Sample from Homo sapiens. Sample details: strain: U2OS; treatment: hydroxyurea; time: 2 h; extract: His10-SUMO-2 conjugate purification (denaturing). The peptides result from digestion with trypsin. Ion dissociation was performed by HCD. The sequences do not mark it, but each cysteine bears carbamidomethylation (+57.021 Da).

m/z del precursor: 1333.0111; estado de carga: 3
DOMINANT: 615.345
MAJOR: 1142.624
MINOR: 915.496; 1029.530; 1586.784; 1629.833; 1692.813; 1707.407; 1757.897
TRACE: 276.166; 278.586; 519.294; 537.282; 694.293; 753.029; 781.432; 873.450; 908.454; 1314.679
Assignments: y2 (276.166); b5 (537.282); y5 (615.345); b9 (873.450); y8 (915.496); y9 (1029.530); y10 (1142.624); y14 (1629.833); y15 (1757.897)
Candidates:
1. SQIHAPAPAPNDLATTPESVQLQDSWVLNSNVPLETR at M+1: 0.70
2. SQIHAPAPAPN(+0.98)DLATTPESVQLQDSWVLNSNVPLETR: 0.20
Protein's organism: Homo sapiens